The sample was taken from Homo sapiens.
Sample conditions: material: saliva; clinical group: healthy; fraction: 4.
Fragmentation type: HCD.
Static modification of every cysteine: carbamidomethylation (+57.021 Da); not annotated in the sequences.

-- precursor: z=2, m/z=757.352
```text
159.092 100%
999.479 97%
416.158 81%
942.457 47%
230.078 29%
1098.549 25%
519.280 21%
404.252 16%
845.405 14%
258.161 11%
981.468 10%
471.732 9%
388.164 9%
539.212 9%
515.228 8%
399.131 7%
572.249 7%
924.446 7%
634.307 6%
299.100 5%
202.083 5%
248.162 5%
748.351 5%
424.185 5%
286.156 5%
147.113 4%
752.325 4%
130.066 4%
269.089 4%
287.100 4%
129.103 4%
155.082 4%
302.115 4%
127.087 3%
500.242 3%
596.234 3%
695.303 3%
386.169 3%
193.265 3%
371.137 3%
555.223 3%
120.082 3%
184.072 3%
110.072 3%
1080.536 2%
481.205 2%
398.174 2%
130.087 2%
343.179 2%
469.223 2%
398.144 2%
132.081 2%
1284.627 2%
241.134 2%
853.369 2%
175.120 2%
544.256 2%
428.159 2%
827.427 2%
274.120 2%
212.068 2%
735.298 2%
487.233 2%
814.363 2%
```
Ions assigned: 147.113 is y1 +K, 248.162 is y2 +T, 404.252 is y4 +GV, 519.280 is y5 +N(deam), 634.307 is y6 +D, 748.351 is y7 +N, 845.405 is y8 +P, 942.457 is y9 +P, 471.732 is y9²⁺, 999.479 is y10 +G, 500.242 is y10²⁺, 1098.549 is y11 +V, 1284.627 is y12 +W, 230.078 is b2 +ND, 416.158 is b3 +W, 515.228 is b4 +V, 572.249 is b5 +G, 129.103 is y1-H2O, 130.087 is y1-NH3, 924.446 is y9-H2O, 981.468 is y10-H2O, 1080.536 is y11-H2O, 212.068 is b2-H2O, 398.144 is b3-H2O, 399.131 is b3-NH3, 555.223 is b5-NH3, 202.083 is a2, 388.164 is a3, 487.233 is a4, 544.256 is a5, 127.087 is int. GP-CO, 155.082 is int. GP, 258.161 is int. WV-CO, 274.120 is int. DW-CO, 286.156 is int. WV, 302.115 is int. DW, 343.179 is int. WVG, 424.185 is int. PPND, 539.212 is int. PPNDN(deam), 596.234 is int. PPNDN(deam)G, 159.092 is imm W
Candidate: NDWVGPPNDN(deam)GVTK, 0.99
Mods: deamidation on N10; Intensity explained: 90%; Cleavages seen: 11 of 13; Precursor neutral mass: 1512.689 Da